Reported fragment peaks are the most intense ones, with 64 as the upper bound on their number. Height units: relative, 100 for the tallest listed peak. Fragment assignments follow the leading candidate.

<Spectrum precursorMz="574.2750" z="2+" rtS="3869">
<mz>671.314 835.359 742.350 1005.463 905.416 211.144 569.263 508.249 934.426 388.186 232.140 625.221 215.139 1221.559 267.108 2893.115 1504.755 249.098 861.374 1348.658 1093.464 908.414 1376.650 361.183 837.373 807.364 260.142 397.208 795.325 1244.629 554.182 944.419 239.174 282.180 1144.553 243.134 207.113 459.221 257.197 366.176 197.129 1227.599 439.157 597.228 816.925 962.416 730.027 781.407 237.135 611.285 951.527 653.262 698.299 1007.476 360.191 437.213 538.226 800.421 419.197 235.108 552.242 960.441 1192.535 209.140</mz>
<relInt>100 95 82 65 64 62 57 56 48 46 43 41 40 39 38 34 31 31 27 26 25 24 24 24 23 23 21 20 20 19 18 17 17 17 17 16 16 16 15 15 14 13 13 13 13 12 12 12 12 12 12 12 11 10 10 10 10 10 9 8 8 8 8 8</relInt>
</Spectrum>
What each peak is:
| m/z | ion |
|---|---|
| 215.139 | a2 |
| 232.140 | y2 |
| 243.134 | b2 |
| 361.183 | y3 |
| 388.186 | b3-H2O |
| 459.221 | b4-H2O |
| 508.249 | y4 |
| 671.314 | y5 |
| 742.350 | y6 |
| 905.416 | y7 |
Candidates, best first: {"ELYAYFEGR": 0.99}
Modified residues: none | Chemical formula: C54H74N12O16 | Monoisotopic mass: 1146.5346 Da | Mass error: +0.8 ppm | Bonds covered: 6 of 8 | From protein: tRNA dimethylallyltransferase (miaA, A0A0B6AJB5) | Location: 247-255 | Observed mass: 1146.535 Da

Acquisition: The material is from Priestia megaterium NBRC 15308 = ATCC 14581. Conditions of this sample: strain: NBRC 15308 (ATCC 14581). Protease: trypsin. Instrument used: Q Exactive.